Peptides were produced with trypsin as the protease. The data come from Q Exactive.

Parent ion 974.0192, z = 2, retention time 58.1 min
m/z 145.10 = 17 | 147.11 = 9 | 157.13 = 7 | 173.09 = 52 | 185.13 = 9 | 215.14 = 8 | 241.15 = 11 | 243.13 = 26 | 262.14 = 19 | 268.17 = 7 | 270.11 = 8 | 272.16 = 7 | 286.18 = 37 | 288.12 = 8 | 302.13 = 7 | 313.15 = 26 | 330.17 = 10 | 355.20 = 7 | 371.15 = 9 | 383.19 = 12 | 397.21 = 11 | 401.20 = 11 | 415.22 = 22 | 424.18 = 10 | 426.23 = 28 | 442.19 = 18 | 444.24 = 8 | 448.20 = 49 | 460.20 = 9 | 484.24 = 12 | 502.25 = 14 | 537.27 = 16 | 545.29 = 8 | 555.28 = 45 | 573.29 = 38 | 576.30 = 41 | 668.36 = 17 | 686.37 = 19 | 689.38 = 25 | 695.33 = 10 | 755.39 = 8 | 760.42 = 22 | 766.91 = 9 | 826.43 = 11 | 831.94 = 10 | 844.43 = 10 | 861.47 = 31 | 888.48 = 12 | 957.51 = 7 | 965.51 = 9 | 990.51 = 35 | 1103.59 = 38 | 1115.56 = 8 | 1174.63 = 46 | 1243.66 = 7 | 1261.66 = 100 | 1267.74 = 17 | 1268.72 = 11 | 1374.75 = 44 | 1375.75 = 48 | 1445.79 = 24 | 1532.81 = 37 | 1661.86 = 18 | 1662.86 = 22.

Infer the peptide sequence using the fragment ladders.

Precursor m/z 974.0192, charge 2+, neutral mass 1946.024 Da.

y series (read from the C-terminus; start 19.018, water plus a proton):
y1 147.11: +128.09 = K
y2 262.14: +115.03 = D
y ion 448.20: +186.06 = possibly W, or A + D, or E + G
y ion 576.30: +128.10 = K
y ion 689.38: +113.08 = L/I
y ion 760.42: +71.04 = A
y ion 861.47: +101.05 = T
y ion 990.51: +129.04 = E
y ion 1103.59: +113.08 = L/I
y ion 1174.63: +71.04 = A
y ion 1261.66: +87.03 = S
y ion 1374.75: +113.09 = L/I
y ion 1445.79: +71.04 = A
y ion 1532.81: +87.02 = S
y ion 1661.86: +129.05 = E
The gap from the last y ion to the whole peptide (MH+) is 285.17, which corresponds to an unassigned stretch

b ions in order from the N-terminus, measured from a proton (1.007):
b2 173.09: +172.08 = possibly A + T
b3 286.18: +113.09 = L/I
b4 415.22: +129.04 = E
b5 502.25: +87.03 = S
b6 573.29: +71.04 = A
b7 686.37: +113.08 = L/I
b9 844.43: +158.06 = possibly A + S, or G + T

Result: <gap 172.08>LESALSALETALK<gap 186.06>DK, incomplete where a mass is shown. L is written for L/I.

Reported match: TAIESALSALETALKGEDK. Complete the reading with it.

- TA: calculated 172.085, observed 172.08
- GE: calculated 186.064, observed 186.06
Total: 1946.021 Da calculated, 1946.024 Da from the precursor.

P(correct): 0.99
Fragment matches: 145.10 [a2], 147.11 [y1], 157.13 [internal AI-CO], 173.09 [b2], 185.13 [internal AI], 215.14 [internal IE-CO], 243.13 [internal IE], 262.14 [y2], 268.17 [b3-H2O], 270.11 [internal ESA-H2O], 272.16 [internal SAL], 286.18 [b3], 288.12 [internal ESA], 302.13 [internal ETA], 330.17 [internal IES], 397.21 [b4-H2O], 401.20 [internal AIES], 415.22 [b4], 448.20 [y4], 484.24 [b5-H2O], 502.25 [b5], 555.28 [b6-H2O], 573.29 [b6], 576.30 [y5], 668.36 [b7-H2O], 686.37 [b7], 689.38 [y6], 755.39 [b8-H2O], 760.42 [y7], 766.91 [y15 2+], 826.43 [b9-H2O], 844.43 [b9], 861.47 [y8], 965.51 [precursor-NH3 2+], 990.51 [y9], 1103.59 [y10], 1174.63 [y11], 1243.66 [y12-H2O], 1261.66 [y12], 1374.75 [y13], 1375.75 [y13 iso1], 1445.79 [y14], 1532.81 [y15], 1661.86 [y16], 1662.86 [y16 iso1]